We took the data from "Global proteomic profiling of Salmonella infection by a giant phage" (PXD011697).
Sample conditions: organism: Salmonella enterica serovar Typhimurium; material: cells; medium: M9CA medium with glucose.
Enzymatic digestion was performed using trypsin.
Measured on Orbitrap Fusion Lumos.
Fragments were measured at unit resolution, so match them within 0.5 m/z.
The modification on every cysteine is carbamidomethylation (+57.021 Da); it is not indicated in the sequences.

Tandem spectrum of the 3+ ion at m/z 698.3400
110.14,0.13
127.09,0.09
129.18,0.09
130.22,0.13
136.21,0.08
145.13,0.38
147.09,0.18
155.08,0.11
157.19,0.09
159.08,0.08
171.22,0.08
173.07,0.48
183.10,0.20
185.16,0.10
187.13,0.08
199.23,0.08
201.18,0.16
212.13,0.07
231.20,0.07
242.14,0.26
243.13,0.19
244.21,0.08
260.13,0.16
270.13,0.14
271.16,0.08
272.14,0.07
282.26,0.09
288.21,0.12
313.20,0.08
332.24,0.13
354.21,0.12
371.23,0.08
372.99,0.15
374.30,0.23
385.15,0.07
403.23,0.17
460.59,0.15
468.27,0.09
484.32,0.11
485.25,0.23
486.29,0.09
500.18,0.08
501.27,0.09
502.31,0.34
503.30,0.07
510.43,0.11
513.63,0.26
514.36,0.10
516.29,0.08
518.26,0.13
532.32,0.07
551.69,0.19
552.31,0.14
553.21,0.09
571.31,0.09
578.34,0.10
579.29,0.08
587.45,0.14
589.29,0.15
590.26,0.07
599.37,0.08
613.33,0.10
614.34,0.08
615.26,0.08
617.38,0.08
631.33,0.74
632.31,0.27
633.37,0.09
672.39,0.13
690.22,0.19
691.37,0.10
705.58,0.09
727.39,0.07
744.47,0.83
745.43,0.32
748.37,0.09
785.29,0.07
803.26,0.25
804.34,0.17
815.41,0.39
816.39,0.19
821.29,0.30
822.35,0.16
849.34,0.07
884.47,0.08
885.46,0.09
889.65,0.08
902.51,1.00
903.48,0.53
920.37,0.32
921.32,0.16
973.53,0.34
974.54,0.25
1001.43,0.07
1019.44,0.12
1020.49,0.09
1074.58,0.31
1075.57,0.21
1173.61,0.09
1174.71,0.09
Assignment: ATDDGETMVVTASAIEQNLK, very high, 99%
Mods: none | Formula: C86H145N23O35S | Calculated monoisotopic mass: 2091.9994 Da | Error: -0.6 ppm | Intensity explained: 65% | Backbone bonds with an ion: 16 of 19 | Residues whose order the peaks leave open: A1-T2, G5-E6, N18-L19
Assigned peaks:
a2 145.13
y1 147.09
b2-H2O 155.08
b2 173.07
y2-H2O 242.14
y2 or a3 260.13
b3-H2O 270.13
b3 288.21
y3 374.30
b4-H2O 385.15
b4 403.23
y4-H2O 484.32
y4-NH3 485.25
y4-NH3 isotope 486.29
y4 502.31
y4 isotope 503.30
b10++ 510.43
y11++ or b12-H2O++ 587.45
b6 589.29
b6 isotope 590.26
y5-H2O 613.33
y5 631.33
y5 isotope 632.31
b7 690.22
b7 isotope 691.37
y6-NH3 727.39
y6 744.47
y6 isotope 745.43
b8-H2O 803.26
b8-H2O isotope 804.34
y7 815.41
y7 isotope 816.39
b8 821.29
b8 isotope 822.35
y8-H2O 884.47
y8-NH3 885.46
y8 902.51
b9 920.37
b9 isotope 921.32
y9 973.53
y9 isotope 974.54
b10-H2O 1001.43
b10 1019.44
b10 isotope 1020.49
y10 1074.58
y10 isotope 1075.57
y11 1173.61